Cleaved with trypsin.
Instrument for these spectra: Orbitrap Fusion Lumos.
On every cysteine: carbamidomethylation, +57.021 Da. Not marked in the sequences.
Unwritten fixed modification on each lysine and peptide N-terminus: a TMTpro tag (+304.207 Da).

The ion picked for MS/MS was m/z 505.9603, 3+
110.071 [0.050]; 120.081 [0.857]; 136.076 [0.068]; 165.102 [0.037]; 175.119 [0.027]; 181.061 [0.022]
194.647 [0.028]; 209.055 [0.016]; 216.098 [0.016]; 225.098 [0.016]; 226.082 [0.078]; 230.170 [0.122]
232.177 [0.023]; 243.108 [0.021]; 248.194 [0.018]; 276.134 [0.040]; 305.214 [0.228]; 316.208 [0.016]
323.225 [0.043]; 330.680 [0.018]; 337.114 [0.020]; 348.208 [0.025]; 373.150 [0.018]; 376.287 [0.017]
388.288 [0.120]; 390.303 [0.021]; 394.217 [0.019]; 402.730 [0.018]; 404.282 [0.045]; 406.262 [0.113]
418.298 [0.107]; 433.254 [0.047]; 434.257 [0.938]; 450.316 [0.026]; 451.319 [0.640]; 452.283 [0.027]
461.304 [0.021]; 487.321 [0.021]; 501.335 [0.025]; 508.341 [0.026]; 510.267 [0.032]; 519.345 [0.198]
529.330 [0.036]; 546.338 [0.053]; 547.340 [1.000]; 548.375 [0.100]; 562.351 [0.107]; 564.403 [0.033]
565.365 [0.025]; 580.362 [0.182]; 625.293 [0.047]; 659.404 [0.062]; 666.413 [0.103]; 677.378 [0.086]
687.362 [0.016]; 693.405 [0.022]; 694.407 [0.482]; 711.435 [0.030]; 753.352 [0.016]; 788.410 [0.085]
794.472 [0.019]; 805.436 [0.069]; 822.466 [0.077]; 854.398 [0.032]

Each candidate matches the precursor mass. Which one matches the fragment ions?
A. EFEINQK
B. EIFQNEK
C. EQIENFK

EIFQNEK, listed as B.

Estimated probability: 99%
Marked peaks: [(451.319, "y1+"), (580.362, "y2+"), (434.257, "b1+"), (547.340, "b2+"), (694.407, "b3+"), (822.466, "b4+"), (562.351, "y2-H2O+"), (677.378, "y3-NH3+"), (402.730, "y4-H2O++"), (529.330, "b2-H2O+"), (805.436, "b4-NH3+"), (406.262, "a1+"), (519.345, "a2+"), (666.413, "a3+"), (794.472, "a4+"), (243.108, "internal QN"), (276.134, "internal FQ"), (120.081, "imm(F)"), (305.214, "cleaved tag")]